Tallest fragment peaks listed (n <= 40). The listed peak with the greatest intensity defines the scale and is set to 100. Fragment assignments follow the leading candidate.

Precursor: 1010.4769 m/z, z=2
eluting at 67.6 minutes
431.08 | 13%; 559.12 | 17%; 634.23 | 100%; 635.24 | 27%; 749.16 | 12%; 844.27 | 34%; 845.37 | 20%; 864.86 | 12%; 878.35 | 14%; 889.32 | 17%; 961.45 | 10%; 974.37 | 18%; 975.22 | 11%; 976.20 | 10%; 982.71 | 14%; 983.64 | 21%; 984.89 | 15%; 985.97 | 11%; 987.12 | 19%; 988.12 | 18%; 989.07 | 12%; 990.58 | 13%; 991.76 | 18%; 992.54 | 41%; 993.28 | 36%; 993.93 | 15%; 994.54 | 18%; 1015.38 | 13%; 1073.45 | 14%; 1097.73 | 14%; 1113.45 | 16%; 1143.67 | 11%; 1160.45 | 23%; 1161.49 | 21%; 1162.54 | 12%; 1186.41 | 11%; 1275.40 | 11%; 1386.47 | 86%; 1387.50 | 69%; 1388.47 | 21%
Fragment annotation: b_4 = 431.08, b_6 = 559.12, y_5 = 634.23, y_5 isotope = 635.24, y_6 = 749.16, y_9 = 1073.45, y_10 = 1160.45, y_10 isotope = 1161.49, y_11 = 1275.40, b_13 = 1386.47, b_13 isotope = 1387.50
Interpretation: [+42.0106]-GSLMAGWDSPVKDPNFEK - 99%
Precursor mass error: -0.8 ppm
Explained intensity: 44%
Bonds covered: 7 of 17
Precursor neutral mass: 2018.939 Da

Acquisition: Enzyme used for proteolysis: trypsin. Fragmentation used: CID. Expect fragment mass errors of up to 0.5 m/z.